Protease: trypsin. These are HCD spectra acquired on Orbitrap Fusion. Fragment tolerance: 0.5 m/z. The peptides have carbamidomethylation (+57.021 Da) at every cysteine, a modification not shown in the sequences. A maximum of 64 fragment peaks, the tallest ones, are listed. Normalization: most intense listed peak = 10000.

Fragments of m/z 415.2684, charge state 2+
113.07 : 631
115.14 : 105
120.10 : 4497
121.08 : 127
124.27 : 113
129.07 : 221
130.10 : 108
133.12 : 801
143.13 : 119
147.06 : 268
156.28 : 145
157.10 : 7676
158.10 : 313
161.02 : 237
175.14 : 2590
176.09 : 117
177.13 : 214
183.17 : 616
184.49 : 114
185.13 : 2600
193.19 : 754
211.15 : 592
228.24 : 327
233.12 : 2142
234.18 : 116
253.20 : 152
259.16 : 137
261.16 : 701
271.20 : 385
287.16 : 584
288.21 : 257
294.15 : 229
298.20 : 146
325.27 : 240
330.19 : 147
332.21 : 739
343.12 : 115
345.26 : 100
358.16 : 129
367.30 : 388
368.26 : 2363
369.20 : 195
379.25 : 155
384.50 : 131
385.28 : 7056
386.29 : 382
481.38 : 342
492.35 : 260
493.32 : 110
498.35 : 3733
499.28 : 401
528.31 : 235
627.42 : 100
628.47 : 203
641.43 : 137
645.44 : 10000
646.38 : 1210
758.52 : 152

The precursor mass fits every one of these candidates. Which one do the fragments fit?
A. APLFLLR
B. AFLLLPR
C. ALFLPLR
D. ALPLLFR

It's C: ALFLPLR. Looking at matched b and y ions, we get 4 for A, 6 for B, 9 for C and 5 for D.

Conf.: confident
Fragment ions: {"y5+": 645.44, "a2+ or y1-H2O+": 157.10, "y3+": 385.28, "F immonium": 120.10, "y4+": 498.35, "b2+": 185.13, "y1+": 175.14, "y3-NH3+": 368.26, "y5+ 13C": 646.38, "b3+": 332.21, "y4+ 13C": 499.28, "y3-H2O+": 367.30, "y2-NH3+": 271.20, "y3+ 13C": 386.29, "y4-NH3+": 481.38, "y2+": 288.21, "y5-NH3+": 628.47, "y3-NH3+ 13C": 369.20}